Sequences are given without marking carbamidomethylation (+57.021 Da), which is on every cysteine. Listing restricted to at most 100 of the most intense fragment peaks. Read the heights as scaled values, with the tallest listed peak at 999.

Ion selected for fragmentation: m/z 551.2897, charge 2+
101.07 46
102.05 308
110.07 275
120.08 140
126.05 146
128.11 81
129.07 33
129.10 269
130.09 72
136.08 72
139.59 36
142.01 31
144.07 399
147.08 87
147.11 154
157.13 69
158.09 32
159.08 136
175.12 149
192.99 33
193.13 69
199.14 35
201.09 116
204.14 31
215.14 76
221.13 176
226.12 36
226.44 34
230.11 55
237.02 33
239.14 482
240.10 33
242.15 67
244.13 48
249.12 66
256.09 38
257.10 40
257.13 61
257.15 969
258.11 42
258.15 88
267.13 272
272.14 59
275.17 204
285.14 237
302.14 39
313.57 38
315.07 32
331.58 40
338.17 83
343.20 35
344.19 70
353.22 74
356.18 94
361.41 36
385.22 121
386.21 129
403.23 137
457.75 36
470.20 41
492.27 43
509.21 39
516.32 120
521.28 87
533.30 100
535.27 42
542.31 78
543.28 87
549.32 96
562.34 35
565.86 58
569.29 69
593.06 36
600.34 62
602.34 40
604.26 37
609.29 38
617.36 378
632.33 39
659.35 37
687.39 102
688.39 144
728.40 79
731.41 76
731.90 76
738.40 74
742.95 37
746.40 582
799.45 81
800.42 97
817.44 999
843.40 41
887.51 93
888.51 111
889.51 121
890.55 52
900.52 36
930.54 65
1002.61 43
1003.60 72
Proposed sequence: (ac)-ELAETLQQK (99%)
Mods: acetylation on the N-terminus | Molecular formula: C47H80N12O18 | Cleavages seen: 7 of 8 | From protein: Putative peptidyl-tRNA hydrolase PTRHD1 (PTRHD1, Q6GMV3) | Neutral mass: 1100.565 Da
Peaks accounted for: 147.11: y_1, 275.17: y_2, 403.23: y_3, 516.32: y_4, 617.36: y_5, 746.40: y_6, 817.44: y_7, 285.14: b_2, 356.18: b_3, 129.10: y_1-H2O, 130.09: y_1-NH3, 258.15: y_2-NH3, 385.22: y_3-H2O, 386.21: y_3-NH3, 600.34: y_5-NH3, 267.13: b_2-H2O, 338.17: b_3-H2O, 144.07: a_1, 257.15: a_2, 201.09: AE internal, 215.14: TL internal, 242.15: LQ internal, 257.13: QQ internal, 302.14: AET internal, 343.20: TLQ internal, 101.07: Imm-Q, 102.05: Imm-E

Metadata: The sample was prepared from Homo sapiens. Digestion of the proteins employed trypsin. Fragmentation type: HCD.